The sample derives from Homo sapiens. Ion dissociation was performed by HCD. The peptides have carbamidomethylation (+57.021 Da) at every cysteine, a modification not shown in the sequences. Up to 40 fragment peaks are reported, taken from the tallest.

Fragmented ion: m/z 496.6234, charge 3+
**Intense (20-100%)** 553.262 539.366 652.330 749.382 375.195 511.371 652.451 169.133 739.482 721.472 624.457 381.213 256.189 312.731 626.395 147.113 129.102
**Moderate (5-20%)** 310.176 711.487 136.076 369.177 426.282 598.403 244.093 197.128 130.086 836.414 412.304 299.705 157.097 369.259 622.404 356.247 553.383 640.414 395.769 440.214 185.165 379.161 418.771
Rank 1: (+42.01)-VVKGIISPVGDAYK
P(correct): 0.90
Alternative assignments: none in contention
Elemental formula: C69H114N16O20
Precursor error: +5.9 ppm
Protein: Nicotinamide/nicotinic acid mononucleotide adenylyltransferase 1 (NMNAT1, Q9HAN9)
Protein positions: 43-56
Taxon: Homo sapiens
Measured neutral mass: 1486.848 Da
Residues the ladder does not order: V1-I6, G10-D11
Matched peaks: y1-H2O (129.102), y1-NH3 (130.086), imm Y (136.076), y1 (147.113), int VG (157.097), int PV-CO (169.133), int PV (197.128), int GDA (244.093), y2 (310.176), int PVGD (369.177), y7++ (375.195), y3 (381.213), int PVGDA (440.214), y5 (553.262), y6 (652.330), y7 (749.382), y8 (836.414)